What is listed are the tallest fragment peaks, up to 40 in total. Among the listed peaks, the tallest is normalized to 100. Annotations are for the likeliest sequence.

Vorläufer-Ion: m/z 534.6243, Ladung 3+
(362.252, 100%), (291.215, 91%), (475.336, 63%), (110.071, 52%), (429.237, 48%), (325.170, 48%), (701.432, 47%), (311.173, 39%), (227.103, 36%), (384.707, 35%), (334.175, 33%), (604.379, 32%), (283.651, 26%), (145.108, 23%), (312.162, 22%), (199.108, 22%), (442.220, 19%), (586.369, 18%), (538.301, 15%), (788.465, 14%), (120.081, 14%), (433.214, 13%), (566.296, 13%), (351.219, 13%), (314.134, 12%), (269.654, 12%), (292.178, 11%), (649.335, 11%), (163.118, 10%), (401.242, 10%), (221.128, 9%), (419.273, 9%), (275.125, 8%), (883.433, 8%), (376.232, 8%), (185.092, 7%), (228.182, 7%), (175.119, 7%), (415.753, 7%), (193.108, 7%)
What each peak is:
imm(H) 110.071
imm(F) 120.081
whole tag 145.108
internal SP 185.092
internal PE-CO 199.108
internal PE 227.103
internal HH 275.125
b(3)++ 283.651
y(1)+ 291.215
b(1)+ 292.178
internal SPE 314.134
b(4)-H2O++ 325.170
b(4)++ 334.175
y(5)++ 351.219
y(2)+ 362.252
a(2)+ 401.242
b(2)+ 429.237
b(6)-H2O++ 442.220
y(3)+ 475.336
a(3)+ 538.301
b(3)+ 566.296
y(4)-H2O+ 586.369
y(4)+ 604.379
b(4)-H2O+ 649.335
y(5)+ 701.432
y(6)+ 788.465
b(6)-H2O+ 883.433
Leading candidate: [iTRAQ4plex]-FHHTFSPEIAK[iTRAQ4plex] (0.99)
PTMs: an iTRAQ 4-plex tag on the N-terminus and an iTRAQ 4-plex tag on K11 | Chemical formula: C70[13C]6H112N18[15N]2O18 | Precursor mass error: -5.9 ppm | Explained intensity: 81% | Bonds covered: 10 of 10 | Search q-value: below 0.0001 | Protein's organism: Mus musculus | Neutral mass: 1600.851 Da

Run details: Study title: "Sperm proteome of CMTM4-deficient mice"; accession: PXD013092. Taxonomy: Mus musculus. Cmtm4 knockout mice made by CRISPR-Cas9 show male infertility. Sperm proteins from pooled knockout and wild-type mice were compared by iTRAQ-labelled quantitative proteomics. The sample: material: sperm; itraq mix: Cmtm4 knockout and wild type. The proteins were cleaved with trypsin. Spectra from Q Exactive.